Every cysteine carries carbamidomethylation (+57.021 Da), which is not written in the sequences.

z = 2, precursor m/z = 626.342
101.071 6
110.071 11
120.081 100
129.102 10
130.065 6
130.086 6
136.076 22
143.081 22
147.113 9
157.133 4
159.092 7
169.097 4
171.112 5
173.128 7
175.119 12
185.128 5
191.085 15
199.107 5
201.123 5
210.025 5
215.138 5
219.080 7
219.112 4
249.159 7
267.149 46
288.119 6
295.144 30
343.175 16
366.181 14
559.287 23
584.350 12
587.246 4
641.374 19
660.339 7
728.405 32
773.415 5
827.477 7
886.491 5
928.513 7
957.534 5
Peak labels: y(1) 147.113; y(4) 559.287; y(5) 660.339; y(6) 773.415; y(7) 886.491; y(8) 957.534; b(2) 295.144; b(3) 366.181; y(1)-H2O 129.102; y(1)-NH3 130.086; a(2) 267.149; AL-CO internal 157.133; TP-CO internal 171.112; AL internal 185.128; TP internal 199.107; LT internal 215.138; FA internal 219.112; F immonium 120.081; W immonium 159.092
Leading candidate: FFALLTPT(+27.99)WK
How sure: 80%

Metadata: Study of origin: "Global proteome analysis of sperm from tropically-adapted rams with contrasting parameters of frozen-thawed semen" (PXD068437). The sample was sourced from Ovis aries. Sample conditions: strain: hair sheep. Enzymatic digestion was performed using trypsin. The mass spectrometer used for acquisition was Q Exactive Plus.